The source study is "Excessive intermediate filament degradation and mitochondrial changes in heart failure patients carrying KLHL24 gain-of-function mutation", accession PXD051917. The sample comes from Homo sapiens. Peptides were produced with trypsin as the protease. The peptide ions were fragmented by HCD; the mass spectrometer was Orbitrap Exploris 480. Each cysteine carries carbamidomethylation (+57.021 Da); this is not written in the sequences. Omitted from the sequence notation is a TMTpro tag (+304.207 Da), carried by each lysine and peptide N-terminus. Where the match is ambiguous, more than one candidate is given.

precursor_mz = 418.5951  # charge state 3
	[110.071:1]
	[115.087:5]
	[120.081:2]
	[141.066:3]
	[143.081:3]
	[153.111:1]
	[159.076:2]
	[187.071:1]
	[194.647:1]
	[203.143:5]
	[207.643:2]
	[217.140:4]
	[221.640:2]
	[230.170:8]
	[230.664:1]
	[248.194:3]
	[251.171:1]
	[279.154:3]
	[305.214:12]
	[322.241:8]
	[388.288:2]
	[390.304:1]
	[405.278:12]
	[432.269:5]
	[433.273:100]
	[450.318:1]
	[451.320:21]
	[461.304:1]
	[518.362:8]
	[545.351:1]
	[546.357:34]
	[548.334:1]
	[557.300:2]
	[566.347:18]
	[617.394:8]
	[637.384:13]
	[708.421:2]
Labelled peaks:
  451.32 y1+
  566.35 y2+
  637.38 y3+
  708.42 y4+
  433.27 b2+
  546.36 b3+
  617.39 b4+
  548.33 y2-H2O+
  405.28 a2+
  518.36 a3+
  115.09 int AA-CO
  143.08 int AA
  159.08 int AD-CO
  187.07 int AD
  305.21 whole tag
Suggested sequence: AGLAADK
Estimated confidence: very high, 99%
Next best: none
PTMs: only the fixed ones
Elemental formula: C43[13C]14H98N10[15N]4O16
Theoretical neutral mass: 1252.7636 Da
Cleavages seen: 5 of 6
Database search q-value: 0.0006
Measured neutral mass: 1252.763 Da
Order not shown by the fragments: A1-G2